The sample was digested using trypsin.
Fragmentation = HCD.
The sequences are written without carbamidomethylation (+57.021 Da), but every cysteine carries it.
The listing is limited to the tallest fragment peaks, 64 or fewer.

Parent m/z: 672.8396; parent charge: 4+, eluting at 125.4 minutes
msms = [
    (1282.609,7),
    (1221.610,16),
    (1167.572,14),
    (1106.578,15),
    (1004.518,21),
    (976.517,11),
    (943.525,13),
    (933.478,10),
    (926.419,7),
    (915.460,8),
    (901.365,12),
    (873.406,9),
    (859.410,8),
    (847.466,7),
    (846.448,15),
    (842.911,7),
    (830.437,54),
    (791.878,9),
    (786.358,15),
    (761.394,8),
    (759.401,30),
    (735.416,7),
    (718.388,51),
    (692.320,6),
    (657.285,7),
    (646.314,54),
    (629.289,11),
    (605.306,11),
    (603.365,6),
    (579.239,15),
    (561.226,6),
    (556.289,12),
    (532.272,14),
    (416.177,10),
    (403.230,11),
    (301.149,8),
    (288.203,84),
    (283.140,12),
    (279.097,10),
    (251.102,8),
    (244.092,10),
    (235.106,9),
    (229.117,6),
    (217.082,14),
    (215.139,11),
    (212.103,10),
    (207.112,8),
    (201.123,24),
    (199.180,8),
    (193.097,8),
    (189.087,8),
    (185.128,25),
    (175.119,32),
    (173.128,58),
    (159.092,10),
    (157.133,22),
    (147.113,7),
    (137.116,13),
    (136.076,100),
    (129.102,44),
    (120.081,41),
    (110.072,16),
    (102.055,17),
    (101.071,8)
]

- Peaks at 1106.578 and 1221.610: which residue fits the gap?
  The two peaks differ by 115.032; this matches aspartate (D), residue mass 115.027.

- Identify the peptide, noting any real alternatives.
  LLRGYDQSAYDGKDYIALNEDLR
Estimated confidence: 0.99

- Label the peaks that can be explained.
  - y1, 175.119
- y2, 288.203
- y3, 403.230
- y4, 532.272
- y5, 646.314
- y6, 759.401
- y7, 830.437
- y8, 943.525
- y9, 1106.578
- y10, 1221.610
- y14++, 842.911
- b5, 603.365
- b6, 718.388
- b7, 846.448
- b8, 933.478
- b9, 1004.518
- b10, 1167.572
- b11, 1282.609
- b14++, 791.878
- b15++, 873.406
- y5-NH3, 629.289
- b8-H2O, 915.460
- a2, 199.180
- a9, 976.517
- internal IA-CO, 157.133
- internal IA, 185.128
- internal DL-CO, 201.123
- internal AY-CO, 207.112
- internal DL, 229.117
- internal AY, 235.106
- internal DQ, 244.092
- internal YD-CO, 251.102
- internal YD, 279.097
- internal DGK, 301.149
- internal DGKD, 416.177
- Q immonium, 101.071
- E immonium, 102.055
- Y immonium, 136.076